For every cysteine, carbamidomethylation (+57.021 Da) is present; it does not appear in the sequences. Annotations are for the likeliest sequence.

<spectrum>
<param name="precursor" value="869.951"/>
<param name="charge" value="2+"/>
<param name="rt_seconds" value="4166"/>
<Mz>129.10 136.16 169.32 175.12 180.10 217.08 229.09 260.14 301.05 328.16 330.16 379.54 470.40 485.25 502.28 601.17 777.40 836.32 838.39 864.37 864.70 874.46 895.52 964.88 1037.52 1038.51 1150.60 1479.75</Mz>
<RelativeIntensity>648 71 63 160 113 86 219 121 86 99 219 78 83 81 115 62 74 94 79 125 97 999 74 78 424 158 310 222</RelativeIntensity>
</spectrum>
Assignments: {"y1+": 175.12, "internal SE": 217.08, "b2+": 260.14, "internal SEI": 330.16, "y4-NH3+": 485.25, "y4+": 502.28, "y7+": 777.40, "y8+": 874.46, "y9+": 1037.52, "y10+": 1150.60, "y13+": 1479.75}
Leading candidate: MKSEILYPGAFPMVR
Conf.: confident
Molecular formula: C80H127N19O20S2; Monoisotopic mass: 1737.8946 Da; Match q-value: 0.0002; Species: Nitrospira moscoviensis; Order not shown by the fragments: M1-K2, S3-I5, G9-F11, P12-V14

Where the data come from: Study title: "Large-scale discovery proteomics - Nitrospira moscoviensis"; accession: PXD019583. The biological material was derived from Nitrospira moscoviensis. Sample details: run type: fraction series; strain: M-1; genome: NZ_CP011801.1; material: cells; medium: NOB mineral salts medium with nitrite; setting: membrane bioreactor, steady state; extract: soluble protein fraction, high pH reversed-phase fractionated; fraction: high pH fraction 7. Peptides were produced with trypsin as the protease. The instrument in this experiment was Q Exactive.